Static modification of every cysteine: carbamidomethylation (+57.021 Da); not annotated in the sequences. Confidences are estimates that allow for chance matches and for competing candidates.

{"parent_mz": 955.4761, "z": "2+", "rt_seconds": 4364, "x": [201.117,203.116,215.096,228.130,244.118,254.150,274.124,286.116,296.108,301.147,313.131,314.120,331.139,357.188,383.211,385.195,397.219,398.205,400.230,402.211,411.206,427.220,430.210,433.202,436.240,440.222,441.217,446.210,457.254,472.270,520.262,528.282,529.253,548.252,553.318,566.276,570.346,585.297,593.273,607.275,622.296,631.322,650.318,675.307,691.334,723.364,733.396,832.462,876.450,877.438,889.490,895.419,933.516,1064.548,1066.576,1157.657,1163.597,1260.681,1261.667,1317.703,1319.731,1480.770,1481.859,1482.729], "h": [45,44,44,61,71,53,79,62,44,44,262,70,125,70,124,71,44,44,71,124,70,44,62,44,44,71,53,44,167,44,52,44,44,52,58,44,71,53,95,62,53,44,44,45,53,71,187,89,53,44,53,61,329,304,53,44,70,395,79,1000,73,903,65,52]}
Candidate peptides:
1. WSGVYGPVMTVYLGPQR	fairly high
Modified residues: none | Calculated monoisotopic mass: 1908.9556 Da | Precursor mass error: -9.4 ppm | Explained intensity: 64% | Bond coverage: 12 of 16 | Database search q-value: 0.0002 | Measured neutral mass: 1908.938 Da | Residues whose order the peaks leave open: W1-S2, P7-V8, P15-R17
Annotation:
y12	1317.703
y13	1480.770
y11	1260.681
y8	933.516
y9	1064.548
b3-H2O	313.131
y6	733.396
y4	457.254
b3	331.139
y3-NH3	383.211
b5	593.273
y7	832.462
b2	274.124
y4-NH3	440.222
y5	570.346
y3	400.230
b4	430.210
y5-NH3	553.318
int GPV	254.150

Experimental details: The origin of the sample is Oncorhynchus mykiss. Sample conditions: material: posterior intestinal mucosa; treatment: Yersinia ruckeri biotype 2 (A7959-11) bath exposure; time: 3 days post exposure; extract: FASP tryptic digest. Enzyme used for proteolysis: trypsin. Instrument | TripleTOF 5600.